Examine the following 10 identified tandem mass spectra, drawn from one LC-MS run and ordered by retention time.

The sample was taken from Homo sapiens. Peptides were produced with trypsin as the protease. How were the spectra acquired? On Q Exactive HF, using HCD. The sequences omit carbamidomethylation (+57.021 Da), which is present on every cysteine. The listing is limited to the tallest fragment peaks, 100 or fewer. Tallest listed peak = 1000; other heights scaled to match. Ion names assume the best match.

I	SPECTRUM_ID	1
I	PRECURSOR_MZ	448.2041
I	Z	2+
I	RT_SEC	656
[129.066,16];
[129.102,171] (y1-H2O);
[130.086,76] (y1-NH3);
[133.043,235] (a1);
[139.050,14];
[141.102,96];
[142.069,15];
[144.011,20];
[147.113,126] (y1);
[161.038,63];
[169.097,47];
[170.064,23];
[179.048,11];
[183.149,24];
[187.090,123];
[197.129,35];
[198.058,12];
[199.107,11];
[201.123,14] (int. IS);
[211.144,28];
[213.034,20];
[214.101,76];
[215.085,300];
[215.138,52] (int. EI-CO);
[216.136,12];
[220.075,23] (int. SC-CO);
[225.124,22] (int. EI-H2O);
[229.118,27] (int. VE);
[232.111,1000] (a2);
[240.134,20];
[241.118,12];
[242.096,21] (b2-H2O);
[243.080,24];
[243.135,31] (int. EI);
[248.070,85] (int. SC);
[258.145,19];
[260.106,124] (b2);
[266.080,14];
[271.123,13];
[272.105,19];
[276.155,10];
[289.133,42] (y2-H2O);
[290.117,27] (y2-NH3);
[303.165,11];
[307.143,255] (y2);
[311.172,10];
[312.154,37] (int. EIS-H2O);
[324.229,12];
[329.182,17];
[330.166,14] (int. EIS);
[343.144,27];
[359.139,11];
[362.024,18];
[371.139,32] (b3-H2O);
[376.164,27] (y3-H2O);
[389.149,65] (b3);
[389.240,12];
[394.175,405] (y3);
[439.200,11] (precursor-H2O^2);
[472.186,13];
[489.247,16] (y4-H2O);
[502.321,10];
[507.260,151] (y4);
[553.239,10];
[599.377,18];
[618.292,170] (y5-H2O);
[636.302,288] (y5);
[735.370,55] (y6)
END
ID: CVEISCK
Estimated probability: 99%
Competing matches: none close

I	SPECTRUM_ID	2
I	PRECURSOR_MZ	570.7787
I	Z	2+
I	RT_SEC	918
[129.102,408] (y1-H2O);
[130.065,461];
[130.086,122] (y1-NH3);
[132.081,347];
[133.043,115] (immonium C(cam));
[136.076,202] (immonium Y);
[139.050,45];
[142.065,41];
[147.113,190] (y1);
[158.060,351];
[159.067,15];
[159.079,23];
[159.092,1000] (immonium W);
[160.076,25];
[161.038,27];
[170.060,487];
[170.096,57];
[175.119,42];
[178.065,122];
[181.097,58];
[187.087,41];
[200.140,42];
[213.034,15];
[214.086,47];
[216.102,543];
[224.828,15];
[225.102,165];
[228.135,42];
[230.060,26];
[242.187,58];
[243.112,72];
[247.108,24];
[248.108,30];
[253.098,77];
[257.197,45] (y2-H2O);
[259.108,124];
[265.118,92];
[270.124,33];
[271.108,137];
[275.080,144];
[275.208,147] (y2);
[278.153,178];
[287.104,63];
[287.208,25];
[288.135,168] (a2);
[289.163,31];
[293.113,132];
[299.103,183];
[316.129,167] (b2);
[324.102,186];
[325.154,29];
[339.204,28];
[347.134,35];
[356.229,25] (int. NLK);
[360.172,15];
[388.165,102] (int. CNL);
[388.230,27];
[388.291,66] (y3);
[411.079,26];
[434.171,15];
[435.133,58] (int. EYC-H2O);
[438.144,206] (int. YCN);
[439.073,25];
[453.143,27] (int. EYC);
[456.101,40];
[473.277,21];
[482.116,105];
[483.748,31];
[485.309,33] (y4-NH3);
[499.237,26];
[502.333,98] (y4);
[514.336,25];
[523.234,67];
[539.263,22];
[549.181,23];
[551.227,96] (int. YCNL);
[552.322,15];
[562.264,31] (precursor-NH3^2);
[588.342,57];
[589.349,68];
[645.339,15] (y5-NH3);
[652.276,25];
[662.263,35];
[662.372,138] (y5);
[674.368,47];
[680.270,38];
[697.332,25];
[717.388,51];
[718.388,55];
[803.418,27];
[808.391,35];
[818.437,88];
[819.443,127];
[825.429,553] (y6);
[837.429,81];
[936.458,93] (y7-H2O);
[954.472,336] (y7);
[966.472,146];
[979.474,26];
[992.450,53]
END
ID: WEYCNLKK
Estimated probability: 99%
Competing matches: none close
Likely also present: CCTESLVNR [z=2] - y1 (175.119), y2 (289.163), y3 (388.230), y5 (588.342), y6 (717.388), y7 (818.437)

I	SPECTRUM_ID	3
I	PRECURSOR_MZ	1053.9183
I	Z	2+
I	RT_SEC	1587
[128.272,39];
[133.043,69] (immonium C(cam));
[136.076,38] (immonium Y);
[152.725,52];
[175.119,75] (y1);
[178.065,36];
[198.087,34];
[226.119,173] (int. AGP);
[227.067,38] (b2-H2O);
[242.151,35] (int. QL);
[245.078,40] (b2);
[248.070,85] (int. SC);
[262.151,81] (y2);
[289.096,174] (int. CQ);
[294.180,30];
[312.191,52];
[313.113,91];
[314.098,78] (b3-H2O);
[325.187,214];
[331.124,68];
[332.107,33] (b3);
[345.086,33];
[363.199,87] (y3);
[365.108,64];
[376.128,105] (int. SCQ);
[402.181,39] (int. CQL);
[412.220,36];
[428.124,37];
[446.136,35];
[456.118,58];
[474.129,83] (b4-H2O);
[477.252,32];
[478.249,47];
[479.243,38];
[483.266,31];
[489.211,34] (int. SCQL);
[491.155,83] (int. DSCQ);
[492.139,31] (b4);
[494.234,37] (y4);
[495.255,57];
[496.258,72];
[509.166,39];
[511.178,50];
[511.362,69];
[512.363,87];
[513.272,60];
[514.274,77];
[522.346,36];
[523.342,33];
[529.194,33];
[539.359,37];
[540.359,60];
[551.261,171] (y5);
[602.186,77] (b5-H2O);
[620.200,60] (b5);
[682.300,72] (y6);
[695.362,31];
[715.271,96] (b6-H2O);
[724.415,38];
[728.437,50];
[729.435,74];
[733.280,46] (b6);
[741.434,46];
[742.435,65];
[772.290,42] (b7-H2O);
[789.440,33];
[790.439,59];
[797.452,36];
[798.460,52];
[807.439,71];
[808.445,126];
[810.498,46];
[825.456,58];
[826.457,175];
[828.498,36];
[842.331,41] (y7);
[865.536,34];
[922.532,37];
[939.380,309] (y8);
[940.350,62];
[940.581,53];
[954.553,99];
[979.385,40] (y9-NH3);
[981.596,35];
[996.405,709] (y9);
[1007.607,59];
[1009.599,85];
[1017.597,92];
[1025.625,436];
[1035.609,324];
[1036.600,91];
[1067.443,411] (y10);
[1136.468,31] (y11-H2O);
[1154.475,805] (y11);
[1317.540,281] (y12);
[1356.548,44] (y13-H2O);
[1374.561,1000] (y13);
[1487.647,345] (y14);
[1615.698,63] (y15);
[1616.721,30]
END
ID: EDSCQLGYSAGPCMGMTSR
Estimated probability: 99%
Competing matches: none close

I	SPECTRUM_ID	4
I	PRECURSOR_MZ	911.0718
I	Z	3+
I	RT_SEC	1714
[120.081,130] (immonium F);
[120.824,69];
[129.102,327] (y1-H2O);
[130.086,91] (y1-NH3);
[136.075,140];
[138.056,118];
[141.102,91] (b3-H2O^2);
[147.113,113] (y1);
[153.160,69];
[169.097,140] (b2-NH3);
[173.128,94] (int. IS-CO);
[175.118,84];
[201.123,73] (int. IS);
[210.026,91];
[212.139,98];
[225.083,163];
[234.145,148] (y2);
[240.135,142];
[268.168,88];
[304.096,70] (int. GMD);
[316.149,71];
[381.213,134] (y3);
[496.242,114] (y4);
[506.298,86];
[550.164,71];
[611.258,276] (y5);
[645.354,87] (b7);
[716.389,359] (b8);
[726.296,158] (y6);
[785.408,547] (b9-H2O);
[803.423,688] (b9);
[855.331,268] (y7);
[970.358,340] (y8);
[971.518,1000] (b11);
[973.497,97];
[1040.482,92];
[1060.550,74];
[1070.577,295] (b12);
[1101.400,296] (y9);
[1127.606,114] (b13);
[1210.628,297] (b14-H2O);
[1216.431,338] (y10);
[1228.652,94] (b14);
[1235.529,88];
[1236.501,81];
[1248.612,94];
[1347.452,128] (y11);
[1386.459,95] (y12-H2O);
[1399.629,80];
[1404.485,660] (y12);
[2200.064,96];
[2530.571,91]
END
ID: KGISTSAASPAVGTVGMDMDEDDDFSK
Estimated probability: 99%
Competing matches: none close

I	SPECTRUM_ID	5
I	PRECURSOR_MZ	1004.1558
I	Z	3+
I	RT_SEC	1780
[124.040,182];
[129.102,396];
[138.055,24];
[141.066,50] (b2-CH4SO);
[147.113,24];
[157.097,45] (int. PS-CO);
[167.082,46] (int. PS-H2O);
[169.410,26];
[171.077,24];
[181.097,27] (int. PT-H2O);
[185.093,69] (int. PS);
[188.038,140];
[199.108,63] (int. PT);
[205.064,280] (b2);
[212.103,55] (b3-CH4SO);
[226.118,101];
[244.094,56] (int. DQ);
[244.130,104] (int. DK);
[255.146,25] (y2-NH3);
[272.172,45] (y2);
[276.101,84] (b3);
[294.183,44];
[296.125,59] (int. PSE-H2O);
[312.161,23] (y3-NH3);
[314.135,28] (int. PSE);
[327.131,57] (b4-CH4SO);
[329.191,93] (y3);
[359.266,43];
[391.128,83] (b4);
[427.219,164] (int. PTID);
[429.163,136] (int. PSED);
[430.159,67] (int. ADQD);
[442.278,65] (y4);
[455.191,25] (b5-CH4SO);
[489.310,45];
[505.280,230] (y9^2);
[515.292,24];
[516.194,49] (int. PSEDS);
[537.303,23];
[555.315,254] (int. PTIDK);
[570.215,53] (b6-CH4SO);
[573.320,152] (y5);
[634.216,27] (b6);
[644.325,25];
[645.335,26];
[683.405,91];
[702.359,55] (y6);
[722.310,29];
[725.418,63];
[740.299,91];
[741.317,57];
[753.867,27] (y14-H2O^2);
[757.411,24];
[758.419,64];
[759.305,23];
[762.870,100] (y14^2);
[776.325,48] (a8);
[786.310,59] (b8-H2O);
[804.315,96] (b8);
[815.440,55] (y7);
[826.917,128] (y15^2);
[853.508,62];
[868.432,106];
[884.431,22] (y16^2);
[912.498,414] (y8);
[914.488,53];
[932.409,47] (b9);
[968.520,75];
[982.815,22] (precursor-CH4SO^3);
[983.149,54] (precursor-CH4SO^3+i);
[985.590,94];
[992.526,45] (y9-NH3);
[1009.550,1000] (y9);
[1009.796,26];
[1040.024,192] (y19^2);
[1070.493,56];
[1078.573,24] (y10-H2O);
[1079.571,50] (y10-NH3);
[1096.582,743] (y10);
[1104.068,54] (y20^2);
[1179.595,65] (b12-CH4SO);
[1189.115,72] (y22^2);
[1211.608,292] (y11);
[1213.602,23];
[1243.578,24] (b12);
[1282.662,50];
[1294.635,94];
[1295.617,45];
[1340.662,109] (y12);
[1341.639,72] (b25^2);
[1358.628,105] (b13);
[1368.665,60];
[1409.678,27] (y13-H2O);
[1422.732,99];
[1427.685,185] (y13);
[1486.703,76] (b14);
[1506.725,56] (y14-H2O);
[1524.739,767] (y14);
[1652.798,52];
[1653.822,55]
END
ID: GM[Oxidation]ADQDGLKPTIDKPSEDSPPLEMLGPR
Estimated probability: 99%
Competing matches: none close

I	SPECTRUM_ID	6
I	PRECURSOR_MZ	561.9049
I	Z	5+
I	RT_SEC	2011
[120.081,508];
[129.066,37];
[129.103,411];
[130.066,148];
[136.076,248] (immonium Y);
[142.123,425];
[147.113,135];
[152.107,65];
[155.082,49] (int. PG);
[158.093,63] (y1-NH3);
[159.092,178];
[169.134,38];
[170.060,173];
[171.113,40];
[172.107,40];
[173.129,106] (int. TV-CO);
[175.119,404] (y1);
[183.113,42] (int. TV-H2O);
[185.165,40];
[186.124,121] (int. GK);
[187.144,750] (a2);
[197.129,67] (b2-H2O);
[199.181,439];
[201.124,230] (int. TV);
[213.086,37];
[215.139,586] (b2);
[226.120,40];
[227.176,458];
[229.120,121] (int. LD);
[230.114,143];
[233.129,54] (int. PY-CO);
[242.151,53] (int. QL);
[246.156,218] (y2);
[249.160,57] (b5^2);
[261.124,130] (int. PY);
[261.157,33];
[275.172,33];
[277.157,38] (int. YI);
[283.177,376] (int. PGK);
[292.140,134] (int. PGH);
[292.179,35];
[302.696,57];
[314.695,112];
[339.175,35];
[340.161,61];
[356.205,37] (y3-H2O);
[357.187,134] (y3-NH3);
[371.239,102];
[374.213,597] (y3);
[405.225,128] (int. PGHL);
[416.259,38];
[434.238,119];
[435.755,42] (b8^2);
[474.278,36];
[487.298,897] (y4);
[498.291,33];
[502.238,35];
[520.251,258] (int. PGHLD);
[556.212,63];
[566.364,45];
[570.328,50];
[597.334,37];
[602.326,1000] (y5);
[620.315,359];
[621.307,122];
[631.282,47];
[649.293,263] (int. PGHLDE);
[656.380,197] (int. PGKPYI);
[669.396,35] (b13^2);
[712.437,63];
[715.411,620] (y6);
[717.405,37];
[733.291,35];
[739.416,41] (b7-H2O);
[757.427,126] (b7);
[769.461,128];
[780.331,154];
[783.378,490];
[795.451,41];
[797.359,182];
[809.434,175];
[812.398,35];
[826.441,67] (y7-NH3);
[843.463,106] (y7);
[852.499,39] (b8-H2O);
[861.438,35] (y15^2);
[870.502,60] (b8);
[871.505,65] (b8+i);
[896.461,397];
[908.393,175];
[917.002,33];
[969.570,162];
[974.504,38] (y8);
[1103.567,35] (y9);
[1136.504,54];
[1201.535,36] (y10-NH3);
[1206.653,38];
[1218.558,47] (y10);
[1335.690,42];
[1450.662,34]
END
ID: ITPGKPYILTVPGHLDEMQLDIQAR
Estimated probability: 99%
Competing matches: none close
Likely also present: LLIYWASTR [z=2] - b2 (227.176), y4 (434.238), y5 (620.315), y6 (783.378), y7 (896.461)

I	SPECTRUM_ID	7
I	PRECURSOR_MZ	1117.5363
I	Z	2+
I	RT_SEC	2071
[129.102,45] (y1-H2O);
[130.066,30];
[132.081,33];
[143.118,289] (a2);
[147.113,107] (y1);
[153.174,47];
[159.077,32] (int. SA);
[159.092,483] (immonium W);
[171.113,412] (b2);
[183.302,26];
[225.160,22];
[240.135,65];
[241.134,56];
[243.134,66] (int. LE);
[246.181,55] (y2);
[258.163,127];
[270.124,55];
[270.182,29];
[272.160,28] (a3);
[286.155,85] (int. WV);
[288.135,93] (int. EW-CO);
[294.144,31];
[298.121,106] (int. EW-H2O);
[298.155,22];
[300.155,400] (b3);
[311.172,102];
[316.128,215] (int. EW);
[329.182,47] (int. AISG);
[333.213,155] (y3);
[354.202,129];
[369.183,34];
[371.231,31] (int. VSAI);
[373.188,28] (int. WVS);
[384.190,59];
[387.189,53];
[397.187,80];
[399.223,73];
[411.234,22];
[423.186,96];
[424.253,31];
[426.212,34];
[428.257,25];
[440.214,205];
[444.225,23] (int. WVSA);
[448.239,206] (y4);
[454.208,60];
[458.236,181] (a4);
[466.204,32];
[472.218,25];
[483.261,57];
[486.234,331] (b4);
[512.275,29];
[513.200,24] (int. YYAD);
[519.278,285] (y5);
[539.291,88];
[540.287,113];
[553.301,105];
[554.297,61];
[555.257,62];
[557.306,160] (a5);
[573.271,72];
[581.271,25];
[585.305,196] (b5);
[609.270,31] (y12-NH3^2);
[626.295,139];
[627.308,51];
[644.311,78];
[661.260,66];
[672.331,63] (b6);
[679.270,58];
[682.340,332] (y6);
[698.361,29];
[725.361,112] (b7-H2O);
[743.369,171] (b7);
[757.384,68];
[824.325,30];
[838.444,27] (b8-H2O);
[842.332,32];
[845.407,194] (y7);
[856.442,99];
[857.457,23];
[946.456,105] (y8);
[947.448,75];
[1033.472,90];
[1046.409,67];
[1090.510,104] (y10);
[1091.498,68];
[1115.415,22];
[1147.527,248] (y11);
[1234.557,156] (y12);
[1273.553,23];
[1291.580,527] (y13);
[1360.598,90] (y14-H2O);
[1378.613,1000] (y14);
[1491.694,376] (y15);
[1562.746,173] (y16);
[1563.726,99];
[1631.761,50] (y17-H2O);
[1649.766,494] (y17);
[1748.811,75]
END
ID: GLEWVSAISGSGGSTYYADSVK
Estimated probability: 99%
Competing matches: none close

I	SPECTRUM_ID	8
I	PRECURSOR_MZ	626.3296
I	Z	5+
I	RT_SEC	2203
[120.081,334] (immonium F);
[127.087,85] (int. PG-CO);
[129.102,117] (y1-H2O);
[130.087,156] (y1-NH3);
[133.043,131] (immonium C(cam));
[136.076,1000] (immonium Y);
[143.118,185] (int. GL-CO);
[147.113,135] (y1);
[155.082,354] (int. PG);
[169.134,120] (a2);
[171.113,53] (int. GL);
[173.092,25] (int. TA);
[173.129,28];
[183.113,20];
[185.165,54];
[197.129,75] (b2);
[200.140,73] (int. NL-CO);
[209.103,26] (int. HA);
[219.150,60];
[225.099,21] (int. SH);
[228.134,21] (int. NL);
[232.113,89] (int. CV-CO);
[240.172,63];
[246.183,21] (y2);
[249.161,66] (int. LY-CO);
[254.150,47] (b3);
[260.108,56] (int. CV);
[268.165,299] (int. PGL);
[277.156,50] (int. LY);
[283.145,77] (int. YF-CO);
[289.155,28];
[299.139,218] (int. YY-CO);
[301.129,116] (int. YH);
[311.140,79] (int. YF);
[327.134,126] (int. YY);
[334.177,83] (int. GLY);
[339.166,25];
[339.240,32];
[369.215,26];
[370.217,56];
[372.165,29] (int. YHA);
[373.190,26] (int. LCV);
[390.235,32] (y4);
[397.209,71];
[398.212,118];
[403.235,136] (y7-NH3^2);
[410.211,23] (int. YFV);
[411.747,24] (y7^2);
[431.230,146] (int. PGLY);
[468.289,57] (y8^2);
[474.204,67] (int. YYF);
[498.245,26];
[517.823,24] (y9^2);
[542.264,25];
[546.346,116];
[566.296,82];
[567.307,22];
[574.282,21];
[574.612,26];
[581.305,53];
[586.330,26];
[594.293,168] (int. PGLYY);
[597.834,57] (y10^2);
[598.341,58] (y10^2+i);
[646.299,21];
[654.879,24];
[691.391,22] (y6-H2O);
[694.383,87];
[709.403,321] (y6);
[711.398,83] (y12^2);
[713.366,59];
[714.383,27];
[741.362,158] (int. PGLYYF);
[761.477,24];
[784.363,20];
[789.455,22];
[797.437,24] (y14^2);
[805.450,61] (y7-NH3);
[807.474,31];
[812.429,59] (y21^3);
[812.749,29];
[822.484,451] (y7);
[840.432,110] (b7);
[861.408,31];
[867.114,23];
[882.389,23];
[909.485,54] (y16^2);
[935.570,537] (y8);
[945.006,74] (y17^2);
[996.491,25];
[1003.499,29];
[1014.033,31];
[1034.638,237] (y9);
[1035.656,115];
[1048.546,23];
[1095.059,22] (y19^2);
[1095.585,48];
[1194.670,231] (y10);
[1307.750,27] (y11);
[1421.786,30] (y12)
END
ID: VPGLYYFVYHASHTANLCVLLYRSGVK
Estimated probability: 99%
Competing matches: none close

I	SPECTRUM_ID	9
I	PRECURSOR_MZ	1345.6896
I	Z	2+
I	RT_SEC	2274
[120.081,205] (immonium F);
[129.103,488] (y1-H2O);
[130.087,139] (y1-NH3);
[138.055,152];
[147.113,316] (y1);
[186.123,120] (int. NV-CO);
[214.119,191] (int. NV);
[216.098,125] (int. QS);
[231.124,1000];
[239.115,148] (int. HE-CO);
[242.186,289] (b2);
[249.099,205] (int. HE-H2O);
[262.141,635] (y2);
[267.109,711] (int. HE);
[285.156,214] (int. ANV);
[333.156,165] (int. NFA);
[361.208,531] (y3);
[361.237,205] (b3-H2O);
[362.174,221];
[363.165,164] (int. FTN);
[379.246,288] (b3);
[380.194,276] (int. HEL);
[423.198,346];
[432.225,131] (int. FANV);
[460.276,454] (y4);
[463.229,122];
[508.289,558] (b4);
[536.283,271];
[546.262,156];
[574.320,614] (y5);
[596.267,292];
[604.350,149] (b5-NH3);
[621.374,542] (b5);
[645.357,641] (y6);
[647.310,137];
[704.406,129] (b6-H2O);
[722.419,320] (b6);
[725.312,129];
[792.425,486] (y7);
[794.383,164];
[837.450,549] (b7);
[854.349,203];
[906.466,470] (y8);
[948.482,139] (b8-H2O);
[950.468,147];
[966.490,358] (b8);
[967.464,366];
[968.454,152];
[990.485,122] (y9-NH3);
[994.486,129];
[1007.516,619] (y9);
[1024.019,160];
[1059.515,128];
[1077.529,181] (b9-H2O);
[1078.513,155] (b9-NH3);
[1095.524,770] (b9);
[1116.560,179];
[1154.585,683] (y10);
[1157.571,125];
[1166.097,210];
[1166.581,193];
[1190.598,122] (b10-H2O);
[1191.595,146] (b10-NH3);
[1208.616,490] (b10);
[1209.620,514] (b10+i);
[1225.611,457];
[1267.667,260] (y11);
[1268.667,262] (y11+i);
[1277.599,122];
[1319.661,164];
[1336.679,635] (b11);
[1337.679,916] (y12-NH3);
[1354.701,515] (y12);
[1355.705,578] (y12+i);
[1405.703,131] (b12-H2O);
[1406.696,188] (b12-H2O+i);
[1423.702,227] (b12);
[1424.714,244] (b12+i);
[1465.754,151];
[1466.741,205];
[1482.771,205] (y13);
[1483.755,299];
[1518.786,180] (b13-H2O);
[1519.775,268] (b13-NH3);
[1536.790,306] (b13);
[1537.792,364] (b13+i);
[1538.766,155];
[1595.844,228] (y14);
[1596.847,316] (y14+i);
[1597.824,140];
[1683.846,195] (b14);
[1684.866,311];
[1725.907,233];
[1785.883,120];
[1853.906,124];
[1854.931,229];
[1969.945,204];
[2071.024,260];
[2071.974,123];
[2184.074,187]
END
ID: LKHELTDEELQSLFTNFANVVDK
Estimated probability: 99%
Competing matches: none close

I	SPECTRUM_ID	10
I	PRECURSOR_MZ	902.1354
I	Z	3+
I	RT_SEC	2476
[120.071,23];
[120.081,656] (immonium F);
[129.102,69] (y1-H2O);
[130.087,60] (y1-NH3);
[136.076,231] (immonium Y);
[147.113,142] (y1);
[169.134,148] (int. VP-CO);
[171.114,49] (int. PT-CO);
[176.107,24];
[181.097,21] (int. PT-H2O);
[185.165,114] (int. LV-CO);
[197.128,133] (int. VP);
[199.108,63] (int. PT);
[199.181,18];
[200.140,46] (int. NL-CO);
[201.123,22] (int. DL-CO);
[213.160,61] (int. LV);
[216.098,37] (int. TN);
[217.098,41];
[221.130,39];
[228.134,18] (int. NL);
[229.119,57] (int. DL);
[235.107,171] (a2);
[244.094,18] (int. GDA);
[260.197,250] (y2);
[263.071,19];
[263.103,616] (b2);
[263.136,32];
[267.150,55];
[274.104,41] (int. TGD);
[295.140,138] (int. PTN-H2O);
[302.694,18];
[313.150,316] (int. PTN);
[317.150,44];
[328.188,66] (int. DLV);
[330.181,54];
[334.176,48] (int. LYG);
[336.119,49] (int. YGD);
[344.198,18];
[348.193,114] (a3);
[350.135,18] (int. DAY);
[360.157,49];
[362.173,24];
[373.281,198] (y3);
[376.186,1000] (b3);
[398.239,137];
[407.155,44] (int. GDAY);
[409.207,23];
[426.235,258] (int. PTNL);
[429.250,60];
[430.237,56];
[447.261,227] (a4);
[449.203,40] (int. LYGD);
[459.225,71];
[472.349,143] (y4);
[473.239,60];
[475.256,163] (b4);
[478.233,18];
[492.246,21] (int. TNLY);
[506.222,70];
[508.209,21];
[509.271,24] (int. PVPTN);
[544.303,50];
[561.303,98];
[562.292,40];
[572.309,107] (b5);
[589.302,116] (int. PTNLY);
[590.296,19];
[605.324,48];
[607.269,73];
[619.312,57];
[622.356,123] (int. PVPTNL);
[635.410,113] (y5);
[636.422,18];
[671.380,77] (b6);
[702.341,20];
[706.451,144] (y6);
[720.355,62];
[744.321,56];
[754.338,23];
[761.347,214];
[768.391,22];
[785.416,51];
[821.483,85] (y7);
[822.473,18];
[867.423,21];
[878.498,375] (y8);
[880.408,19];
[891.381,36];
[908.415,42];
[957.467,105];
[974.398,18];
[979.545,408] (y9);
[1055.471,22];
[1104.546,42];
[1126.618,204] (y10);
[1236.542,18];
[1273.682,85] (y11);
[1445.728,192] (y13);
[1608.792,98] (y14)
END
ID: FDLVPVPTNLYGDFFTGDAYVILK
Estimated probability: 99%
Competing matches: none close